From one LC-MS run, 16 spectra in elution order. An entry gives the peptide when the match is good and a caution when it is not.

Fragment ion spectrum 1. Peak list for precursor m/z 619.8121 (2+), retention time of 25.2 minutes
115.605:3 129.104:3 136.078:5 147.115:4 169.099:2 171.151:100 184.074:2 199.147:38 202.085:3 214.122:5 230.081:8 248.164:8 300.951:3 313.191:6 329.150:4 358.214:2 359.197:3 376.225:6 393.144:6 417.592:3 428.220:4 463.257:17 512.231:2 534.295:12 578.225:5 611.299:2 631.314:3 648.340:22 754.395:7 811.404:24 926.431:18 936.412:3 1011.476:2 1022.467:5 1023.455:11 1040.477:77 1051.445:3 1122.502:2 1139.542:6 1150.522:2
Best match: VVNDYNASQTK (99%)
Peaks accounted for:
115.605 3 none
129.104 3 y1-H2O
136.078 5 immonium Y
147.115 4 y1
169.099 2 none
171.151 100 a2
184.074 2 none
199.147 38 b2
202.085 3 int. ND-CO
214.122 5 int. VN
230.081 8 int. ND
248.164 8 y2
300.951 3 none
313.191 6 b3
329.150 4 int. VND
358.214 2 y3-H2O
359.197 3 y3-NH3
376.225 6 y3
393.144 6 int. NDY
417.592 3 none
428.220 4 b4
463.257 17 y4
512.231 2 y9-NH3(2+)
534.295 12 y5
578.225 5 none
611.299 2 prec-NH3(2+)
631.314 3 y6-NH3
648.340 22 y6
754.395 7 none
811.404 24 y7
926.431 18 y8
936.412 3 none
1011.476 2 none
1022.467 5 y9-H2O
1023.455 11 y9-NH3
1040.477 77 y9
1051.445 3 none
1122.502 2 none
1139.542 6 y10
1150.522 2 none

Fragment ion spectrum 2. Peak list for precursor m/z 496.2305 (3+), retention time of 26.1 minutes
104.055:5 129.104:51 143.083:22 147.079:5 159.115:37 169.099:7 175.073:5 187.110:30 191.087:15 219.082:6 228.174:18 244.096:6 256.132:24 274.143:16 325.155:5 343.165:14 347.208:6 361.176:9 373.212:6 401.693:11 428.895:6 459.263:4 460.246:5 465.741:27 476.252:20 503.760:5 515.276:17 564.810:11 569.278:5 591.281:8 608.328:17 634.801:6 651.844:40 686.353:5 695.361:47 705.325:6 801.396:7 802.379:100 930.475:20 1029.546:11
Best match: SMMMSM[Oxidation]GQKPSQK (90%)
Peaks accounted for:
104.055 5 immonium M
129.104 51 y1-H2O
143.083 22 none
147.079 5 none
159.115 37 none
169.099 7 none
175.073 5 none
187.110 30 none
191.087 15 a2
219.082 6 b2
228.174 18 none
244.096 6 none
256.132 24 none
274.143 16 none
325.155 5 none
343.165 14 none
347.208 6 none
361.176 9 none
373.212 6 none
401.693 11 none
428.895 6 none
459.263 4 y4
460.246 5 y8(2+)
465.741 27 none
476.252 20 none
503.760 5 y9(2+)
515.276 17 none
564.810 11 none
569.278 5 y10(2+)
591.281 8 none
608.328 17 none
634.801 6 y11(2+)
651.844 40 none
686.353 5 none
695.361 47 none
705.325 6 none
801.396 7 none
802.379 100 none
930.475 20 none
1029.546 11 none
Probable second peptide in the scan: VSSSVVKPNNEATR, charge 3, m/z 496.61; its peaks: b2 = 187.110, b3 = 274.143, y3 = 347.208, b4 = 361.176, y4 = 476.252, y7 = 801.396

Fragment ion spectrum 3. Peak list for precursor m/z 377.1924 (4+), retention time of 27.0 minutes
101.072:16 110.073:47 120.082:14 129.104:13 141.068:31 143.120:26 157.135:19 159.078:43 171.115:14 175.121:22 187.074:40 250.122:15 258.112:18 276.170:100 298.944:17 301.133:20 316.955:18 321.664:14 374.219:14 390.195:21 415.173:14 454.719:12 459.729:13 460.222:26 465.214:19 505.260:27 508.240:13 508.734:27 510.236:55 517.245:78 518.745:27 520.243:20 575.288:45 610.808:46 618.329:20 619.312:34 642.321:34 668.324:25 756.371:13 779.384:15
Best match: VADALQEHHMQAR (99%)
Peaks accounted for:
101.072 16 immonium Q
110.073 47 immonium H
120.082 14 none
129.104 13 none
141.068 31 none
143.120 26 a2
157.135 19 none
159.078 43 int. AD-CO
171.115 14 b2
175.121 22 y1
187.074 40 int. AD
250.122 15 none
258.112 18 int. QE
276.170 100 none
298.944 17 none
301.133 20 none
316.955 18 none
321.664 14 y5(2+)
374.219 14 y3
390.195 21 y6(2+)
415.173 14 none
454.719 12 y7(2+)
459.729 13 none
460.222 26 none
465.214 19 none
505.260 27 y4
508.240 13 none
508.734 27 none
510.236 55 y8-NH3(2+)
517.245 78 none
518.745 27 y8(2+)
520.243 20 none
575.288 45 y9(2+)
610.808 46 y10(2+)
618.329 20 none
619.312 34 none
642.321 34 y5
668.324 25 y11(2+)
756.371 13 none
779.384 15 y6

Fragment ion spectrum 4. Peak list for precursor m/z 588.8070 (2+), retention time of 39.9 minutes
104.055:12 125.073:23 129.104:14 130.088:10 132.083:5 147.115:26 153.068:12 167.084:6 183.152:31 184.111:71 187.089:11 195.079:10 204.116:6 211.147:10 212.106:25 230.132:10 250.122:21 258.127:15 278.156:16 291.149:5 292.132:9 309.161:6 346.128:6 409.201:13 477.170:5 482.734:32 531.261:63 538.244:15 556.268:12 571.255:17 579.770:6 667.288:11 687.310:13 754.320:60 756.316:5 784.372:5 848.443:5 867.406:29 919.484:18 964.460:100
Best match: AWAEATDTIAK (90%)
Peaks accounted for:
104.055 12 none
125.073 23 none
129.104 14 none
130.088 10 y1-NH3
132.083 5 none
147.115 26 y1
153.068 12 none
167.084 6 none
183.152 31 none
184.111 71 none
187.089 11 none
195.079 10 none
204.116 6 none
211.147 10 none
212.106 25 none
230.132 10 a2
250.122 21 none
258.127 15 b2
278.156 16 none
291.149 5 none
292.132 9 none
309.161 6 none
346.128 6 none
409.201 13 none
477.170 5 none
482.734 32 none
531.261 63 none
538.244 15 none
556.268 12 none
571.255 17 none
579.770 6 none
667.288 11 none
687.310 13 none
754.320 60 none
756.316 5 none
784.372 5 none
848.443 5 y8
867.406 29 none
919.484 18 y9
964.460 100 none

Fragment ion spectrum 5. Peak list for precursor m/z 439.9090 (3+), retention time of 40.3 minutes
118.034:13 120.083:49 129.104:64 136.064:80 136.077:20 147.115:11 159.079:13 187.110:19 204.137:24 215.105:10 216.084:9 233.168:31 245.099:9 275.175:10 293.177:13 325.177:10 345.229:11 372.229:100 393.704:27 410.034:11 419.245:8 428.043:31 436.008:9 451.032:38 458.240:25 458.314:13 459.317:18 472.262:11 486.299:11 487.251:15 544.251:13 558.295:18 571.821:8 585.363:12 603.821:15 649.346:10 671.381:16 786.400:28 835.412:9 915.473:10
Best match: FISALPGNYHAK (60%)
Peaks accounted for:
118.034 13 none
120.083 49 immonium F
129.104 64 none
136.064 80 none
136.077 20 immonium Y
147.115 11 y1
159.079 13 none
187.110 19 none
204.137 24 none
215.105 10 none
216.084 9 none
233.168 31 a2
245.099 9 none
275.175 10 none
293.177 13 none
325.177 10 none
345.229 11 none
372.229 100 none
393.704 27 y7(2+)
410.034 11 none
419.245 8 none
428.043 31 none
436.008 9 none
451.032 38 none
458.240 25 none
458.314 13 none
459.317 18 none
472.262 11 none
486.299 11 none
487.251 15 none
544.251 13 none
558.295 18 none
571.821 8 none
585.363 12 none
603.821 15 none
649.346 10 none
671.381 16 none
786.400 28 y7
835.412 9 none
915.473 10 none

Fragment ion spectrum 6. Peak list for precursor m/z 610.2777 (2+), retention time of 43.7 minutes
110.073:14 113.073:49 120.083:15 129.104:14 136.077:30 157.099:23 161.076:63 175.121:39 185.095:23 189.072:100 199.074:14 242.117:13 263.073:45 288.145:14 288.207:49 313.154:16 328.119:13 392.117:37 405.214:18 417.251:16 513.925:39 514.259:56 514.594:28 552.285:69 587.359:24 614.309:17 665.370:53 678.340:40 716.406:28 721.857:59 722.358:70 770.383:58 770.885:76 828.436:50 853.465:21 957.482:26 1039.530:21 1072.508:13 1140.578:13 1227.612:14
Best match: M[Oxidation]DEYIFTER (99%)
Peaks accounted for:
110.073 14 none
113.073 49 none
120.083 15 immonium F
129.104 14 none
136.077 30 immonium Y
157.099 23 none
161.076 63 none
175.121 39 y1
185.095 23 none
189.072 100 none
199.074 14 b2-CH4SO
242.117 13 none
263.073 45 b2
288.145 14 none
288.207 49 none
313.154 16 none
328.119 13 b3-CH4SO
392.117 37 b3
405.214 18 y3
417.251 16 none
513.925 39 none
514.259 56 none
514.594 28 none
552.285 69 y4
587.359 24 none
614.309 17 none
665.370 53 y5
678.340 40 none
716.406 28 none
721.857 59 none
722.358 70 none
770.383 58 none
770.885 76 none
828.436 50 y6
853.465 21 none
957.482 26 y7
1039.530 21 none
1072.508 13 y8
1140.578 13 none
1227.612 14 none
Probable second peptide in the scan: GMVPSGASTGEHEAVELR, charge 3, m/z 609.64; its peaks: b2 = 189.072, y2 = 288.207, y3 = 417.251, y5 = 587.359, y6 = 716.406, y7 = 853.465, y9 = 1039.530, y10 = 1140.578, y11 = 1227.612

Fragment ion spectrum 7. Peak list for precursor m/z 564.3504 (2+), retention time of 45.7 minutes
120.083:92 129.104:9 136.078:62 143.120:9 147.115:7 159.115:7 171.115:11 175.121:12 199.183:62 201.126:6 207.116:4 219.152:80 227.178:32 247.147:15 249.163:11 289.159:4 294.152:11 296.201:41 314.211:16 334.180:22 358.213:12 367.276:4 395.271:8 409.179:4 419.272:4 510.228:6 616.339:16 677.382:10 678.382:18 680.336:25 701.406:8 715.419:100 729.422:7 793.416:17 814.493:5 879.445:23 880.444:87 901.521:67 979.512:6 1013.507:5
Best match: IISVPTTAIGR (90%)
Peaks accounted for:
120.083 92 none
129.104 9 none
136.078 62 none
143.120 9 none
147.115 7 none
159.115 7 none
171.115 11 none
175.121 12 y1
199.183 62 a2
201.126 6 none
207.116 4 none
219.152 80 none
227.178 32 b2
247.147 15 none
249.163 11 none
289.159 4 none
294.152 11 none
296.201 41 b3-H2O
314.211 16 b3
334.180 22 none
358.213 12 y7(2+)
367.276 4 none
395.271 8 b4-H2O
409.179 4 none
419.272 4 none
510.228 6 none
616.339 16 none
677.382 10 none
678.382 18 none
680.336 25 none
701.406 8 none
715.419 100 y7
729.422 7 none
793.416 17 none
814.493 5 y8
879.445 23 none
880.444 87 none
901.521 67 y9
979.512 6 none
1013.507 5 none

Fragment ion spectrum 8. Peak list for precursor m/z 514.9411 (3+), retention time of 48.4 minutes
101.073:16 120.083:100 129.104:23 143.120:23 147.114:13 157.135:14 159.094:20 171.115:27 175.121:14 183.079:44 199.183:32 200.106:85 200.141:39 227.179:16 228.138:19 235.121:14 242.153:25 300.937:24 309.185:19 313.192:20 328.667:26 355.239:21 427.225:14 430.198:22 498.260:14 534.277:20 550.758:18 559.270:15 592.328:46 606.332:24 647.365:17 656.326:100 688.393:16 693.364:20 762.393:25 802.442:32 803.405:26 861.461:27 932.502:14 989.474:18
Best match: AQIIQWFPGHM[Oxidation]AK (99%)
Peaks accounted for:
101.073 16 immonium Q
120.083 100 immonium F
129.104 23 y1-H2O
143.120 23 none
147.114 13 y1
157.135 14 none
159.094 20 immonium W
171.115 27 none
175.121 14 none
183.079 44 b2-NH3
199.183 32 int. II-CO
200.106 85 b2
200.141 39 y2-H2O
227.179 16 int. II
228.138 19 none
235.121 14 none
242.153 25 int. QI
300.937 24 none
309.185 19 none
313.192 20 b3
328.667 26 y6(2+)
355.239 21 int. QII
427.225 14 none
430.198 22 none
498.260 14 none
534.277 20 none
550.758 18 y9-NH3(2+)
559.270 15 y5
592.328 46 y6-CH4SO
606.332 24 none
647.365 17 none
656.326 100 y6
688.393 16 none
693.364 20 none
762.393 25 none
802.442 32 none
803.405 26 y7
861.461 27 none
932.502 14 none
989.474 18 y8

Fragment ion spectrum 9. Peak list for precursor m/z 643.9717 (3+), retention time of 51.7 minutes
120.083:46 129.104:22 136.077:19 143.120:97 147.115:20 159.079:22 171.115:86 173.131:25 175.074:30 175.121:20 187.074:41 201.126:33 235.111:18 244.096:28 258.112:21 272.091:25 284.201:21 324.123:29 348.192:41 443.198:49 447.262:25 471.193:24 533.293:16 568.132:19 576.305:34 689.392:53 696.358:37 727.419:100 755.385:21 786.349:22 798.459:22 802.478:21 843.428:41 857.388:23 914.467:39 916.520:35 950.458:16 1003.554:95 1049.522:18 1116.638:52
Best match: DSSMTM[Oxidation]LVVTHEMSFAK (70%) or DSSMTMLVVTHEM[Oxidation]SFAK (10%) or DSSM[Oxidation]TMLVVTHEMSFAK (10%)
The doubt is over which residue is modified.
Peaks accounted for for the leading candidate:
120.083 46 immonium F
129.104 22 none
136.077 19 none
143.120 97 none
147.115 20 y1
159.079 22 none
171.115 86 none
173.131 25 none
175.074 30 a2
175.121 20 none
187.074 41 none
201.126 33 y2-NH3
235.111 18 none
244.096 28 none
258.112 21 none
272.091 25 b3-H2O
284.201 21 none
324.123 29 none
348.192 41 y3-NH3
443.198 49 none
447.262 25 none
471.193 24 none
533.293 16 none
568.132 19 none
576.305 34 none
689.392 53 none
696.358 37 none
727.419 100 none
755.385 21 y13(2+)
786.349 22 none
798.459 22 none
802.478 21 none
843.428 41 none
857.388 23 none
914.467 39 none
916.520 35 none
950.458 16 y8
1003.554 95 none
1049.522 18 y9
1116.638 52 none

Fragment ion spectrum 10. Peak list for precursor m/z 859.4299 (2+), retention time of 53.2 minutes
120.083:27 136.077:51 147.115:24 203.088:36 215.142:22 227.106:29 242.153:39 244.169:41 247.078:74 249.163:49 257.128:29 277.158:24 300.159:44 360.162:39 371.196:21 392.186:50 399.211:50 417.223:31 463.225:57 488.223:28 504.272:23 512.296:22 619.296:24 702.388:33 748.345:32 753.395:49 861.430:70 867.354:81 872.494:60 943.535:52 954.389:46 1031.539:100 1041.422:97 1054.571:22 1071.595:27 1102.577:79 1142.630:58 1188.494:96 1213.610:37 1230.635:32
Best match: MDLQQAGILEDDIEK (99%)
Peaks accounted for:
120.083 27 none
136.077 51 none
147.115 24 y1
203.088 36 none
215.142 22 none
227.106 29 none
242.153 39 int. AGI
244.169 41 none
247.078 74 b2
249.163 49 none
257.128 29 int. QAG
277.158 24 none
300.159 44 none
360.162 39 b3
371.196 21 none
392.186 50 none
399.211 50 none
417.223 31 none
463.225 57 none
488.223 28 b4
504.272 23 y4
512.296 22 none
619.296 24 y5
702.388 33 none
748.345 32 y6
753.395 49 none
861.430 70 y7
867.354 81 none
872.494 60 none
943.535 52 none
954.389 46 none
1031.539 100 y9
1041.422 97 none
1054.571 22 none
1071.595 27 none
1102.577 79 y10
1142.630 58 none
1188.494 96 none
1213.610 37 y11-NH3
1230.635 32 y11

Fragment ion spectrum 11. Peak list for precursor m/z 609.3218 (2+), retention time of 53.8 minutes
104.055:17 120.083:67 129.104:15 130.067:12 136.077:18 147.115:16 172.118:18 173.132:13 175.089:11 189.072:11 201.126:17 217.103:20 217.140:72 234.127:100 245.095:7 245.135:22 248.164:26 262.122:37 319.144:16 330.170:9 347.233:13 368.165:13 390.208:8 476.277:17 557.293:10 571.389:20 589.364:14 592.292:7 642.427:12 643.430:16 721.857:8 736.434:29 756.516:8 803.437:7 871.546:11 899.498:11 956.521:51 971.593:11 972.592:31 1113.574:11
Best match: NFGYFIEVTK (99%)
Peaks accounted for:
104.055 17 none
120.083 67 immonium F
129.104 15 y1-H2O
130.067 12 none
136.077 18 immonium Y
147.115 16 y1
172.118 18 none
173.132 13 int. VT-CO
175.089 11 none
189.072 11 none
201.126 17 int. VT
217.103 20 none
217.140 72 none
234.127 100 a2
245.095 7 b2-NH3
245.135 22 none
248.164 26 y2
262.122 37 b2
319.144 16 b3
330.170 9 int. EVT
347.233 13 y3
368.165 13 int. FGY
390.208 8 int. FIE
476.277 17 y4
557.293 10 none
571.389 20 none
589.364 14 y5
592.292 7 none
642.427 12 none
643.430 16 none
721.857 8 none
736.434 29 y6
756.516 8 none
803.437 7 none
871.546 11 none
899.498 11 y7
956.521 51 y8
971.593 11 none
972.592 31 none
1113.574 11 none

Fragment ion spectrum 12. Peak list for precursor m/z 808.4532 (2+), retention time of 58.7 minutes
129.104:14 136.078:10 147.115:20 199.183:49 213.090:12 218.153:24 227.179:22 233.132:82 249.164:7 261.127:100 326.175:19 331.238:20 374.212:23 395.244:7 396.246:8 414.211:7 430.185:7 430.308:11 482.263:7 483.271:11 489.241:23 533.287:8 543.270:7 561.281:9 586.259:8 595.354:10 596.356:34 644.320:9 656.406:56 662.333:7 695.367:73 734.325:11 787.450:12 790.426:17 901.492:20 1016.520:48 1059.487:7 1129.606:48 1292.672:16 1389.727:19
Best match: ILPYIDNMPEVLAK (99%)
Peaks accounted for:
129.104 14 y1-H2O
136.078 10 immonium Y
147.115 20 y1
199.183 49 a2
213.090 12 none
218.153 24 y2
227.179 22 b2
233.132 82 int. PY-CO
249.164 7 none
261.127 100 int. PY
326.175 19 int. PEV
331.238 20 y3
374.212 23 int. LPY
395.244 7 none
396.246 8 none
414.211 7 none
430.185 7 none
430.308 11 y4
482.263 7 none
483.271 11 none
489.241 23 int. PYID
533.287 8 none
543.270 7 none
561.281 9 none
586.259 8 none
595.354 10 none
596.356 34 none
644.320 9 none
656.406 56 y6
662.333 7 none
695.367 73 y12(2+)
734.325 11 int. PYIDNM
787.450 12 y7
790.426 17 none
901.492 20 y8
1016.520 48 y9
1059.487 7 none
1129.606 48 y10
1292.672 16 y11
1389.727 19 y12

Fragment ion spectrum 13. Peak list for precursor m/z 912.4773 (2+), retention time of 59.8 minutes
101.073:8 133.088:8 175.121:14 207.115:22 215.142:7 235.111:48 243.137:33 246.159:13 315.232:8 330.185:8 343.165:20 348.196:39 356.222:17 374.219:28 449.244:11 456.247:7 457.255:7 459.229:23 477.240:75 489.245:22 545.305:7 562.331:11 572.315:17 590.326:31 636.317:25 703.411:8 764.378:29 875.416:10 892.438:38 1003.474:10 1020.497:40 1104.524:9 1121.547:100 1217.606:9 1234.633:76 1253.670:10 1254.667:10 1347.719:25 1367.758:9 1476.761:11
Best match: SFLEILTQQQFDQAR (99%)
Peaks accounted for:
101.073 8 immonium Q
133.088 8 none
175.121 14 y1
207.115 22 a2
215.142 7 int. LT
235.111 48 b2
243.137 33 int. LE
246.159 13 y2
315.232 8 none
330.185 8 b3-H2O
343.165 20 none
348.196 39 b3
356.222 17 int. LEI
374.219 28 y3
449.244 11 a4
456.247 7 none
457.255 7 none
459.229 23 b4-H2O
477.240 75 b4
489.245 22 y4
545.305 7 none
562.331 11 a5
572.315 17 b5-H2O
590.326 31 b5
636.317 25 y5
703.411 8 b6
764.378 29 y6
875.416 10 y7-NH3
892.438 38 y7
1003.474 10 y8-NH3
1020.497 40 y8
1104.524 9 y9-NH3
1121.547 100 y9
1217.606 9 y10-NH3
1234.633 76 y10
1253.670 10 none
1254.667 10 none
1347.719 25 y11
1367.758 9 none
1476.761 11 y12

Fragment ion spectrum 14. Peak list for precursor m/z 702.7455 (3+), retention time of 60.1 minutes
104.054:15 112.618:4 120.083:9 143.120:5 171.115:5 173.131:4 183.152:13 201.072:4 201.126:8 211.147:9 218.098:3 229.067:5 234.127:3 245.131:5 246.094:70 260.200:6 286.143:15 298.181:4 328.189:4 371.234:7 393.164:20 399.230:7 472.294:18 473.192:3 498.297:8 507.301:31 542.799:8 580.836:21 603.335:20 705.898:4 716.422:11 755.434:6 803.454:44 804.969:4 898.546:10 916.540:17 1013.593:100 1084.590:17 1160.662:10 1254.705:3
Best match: VADIVVVGVGIPHFISGADLK (90%)
Peaks accounted for:
104.054 15 none
112.618 4 none
120.083 9 immonium F
143.120 5 a2
171.115 5 b2
173.131 4 none
183.152 13 none
201.072 4 none
201.126 8 none
211.147 9 none
218.098 3 none
229.067 5 none
234.127 3 none
245.131 5 none
246.094 70 none
260.200 6 y2
286.143 15 b3
298.181 4 none
328.189 4 none
371.234 7 a4
393.164 20 none
399.230 7 b4
472.294 18 none
473.192 3 none
498.297 8 b5
507.301 31 none
542.799 8 y10(2+)
580.836 21 none
603.335 20 none
705.898 4 y14(2+)
716.422 11 none
755.434 6 y15(2+)
803.454 44 none
804.969 4 y16(2+)
898.546 10 none
916.540 17 none
1013.593 100 none
1084.590 17 y10
1160.662 10 none
1254.705 3 y12
Probable second peptide in the scan: MNFPISIMPTVR, charge 2, m/z 703.38; its peaks: b2 = 246.094, b3 = 393.164, y4 = 472.294, y5 = 603.335, y6 = 716.422, y7 = 803.454, y8 = 916.540, y9 = 1013.593, y10 = 1160.662

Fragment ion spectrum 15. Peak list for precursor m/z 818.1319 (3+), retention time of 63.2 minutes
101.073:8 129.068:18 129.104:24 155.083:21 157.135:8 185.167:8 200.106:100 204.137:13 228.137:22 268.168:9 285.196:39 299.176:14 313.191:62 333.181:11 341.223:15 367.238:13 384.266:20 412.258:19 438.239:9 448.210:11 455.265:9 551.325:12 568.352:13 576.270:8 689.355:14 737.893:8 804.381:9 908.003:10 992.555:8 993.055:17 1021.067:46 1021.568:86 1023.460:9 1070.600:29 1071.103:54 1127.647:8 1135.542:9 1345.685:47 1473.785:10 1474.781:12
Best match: GAALVGGLLNIKPILSMDIQDEGK (99%)
Peaks accounted for:
101.073 8 a2
129.068 18 b2
129.104 24 y1-H2O
155.083 21 none
157.135 8 none
185.167 8 none
200.106 100 b3
204.137 13 y2
228.137 22 int. LN
268.168 9 none
285.196 39 a4
299.176 14 none
313.191 62 b4
333.181 11 y3
341.223 15 int. LLN
367.238 13 none
384.266 20 a5
412.258 19 b5
438.239 9 none
448.210 11 y4
455.265 9 none
551.325 12 none
568.352 13 none
576.270 8 y5
689.355 14 y6
737.893 8 none
804.381 9 y7
908.003 10 none
992.555 8 y18(2+)
993.055 17 y18(2+) M+1
1021.067 46 y19(2+)
1021.568 86 y19(2+) M+1
1023.460 9 none
1070.600 29 y20(2+)
1071.103 54 y20(2+) M+1
1127.647 8 none
1135.542 9 y10
1345.685 47 y12
1473.785 10 y13
1474.781 12 y13 M+1

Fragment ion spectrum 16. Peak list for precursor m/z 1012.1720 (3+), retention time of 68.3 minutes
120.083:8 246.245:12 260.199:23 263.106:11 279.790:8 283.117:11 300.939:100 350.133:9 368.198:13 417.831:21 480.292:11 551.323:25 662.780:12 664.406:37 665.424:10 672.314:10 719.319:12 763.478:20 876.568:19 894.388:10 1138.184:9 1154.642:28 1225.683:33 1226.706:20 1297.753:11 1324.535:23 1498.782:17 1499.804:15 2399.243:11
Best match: FDSVEGMKEDADLVDSAADYLVIAGYLK (90%)
Peaks accounted for:
120.083 8 immonium F
246.245 12 none
260.199 23 y2
263.106 11 b2
279.790 8 none
283.117 11 none
300.939 100 none
350.133 9 b3
368.198 13 none
417.831 21 none
480.292 11 y4
551.323 25 y5
662.780 12 b12(2+)
664.406 37 y6
665.424 10 none
672.314 10 none
719.319 12 b13(2+)
763.478 20 y7
876.568 19 y8
894.388 10 b8
1138.184 9 none
1154.642 28 y10
1225.683 33 y11
1226.706 20 none
1297.753 11 none
1324.535 23 b12
1498.782 17 y14
1499.804 15 none
2399.243 11 none

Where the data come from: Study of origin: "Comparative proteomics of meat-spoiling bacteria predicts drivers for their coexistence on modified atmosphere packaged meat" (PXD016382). Proteins were subjected to digestion with trypsin. Fragmentation was carried out by HCD, with Q Exactive HF-X as the instrument.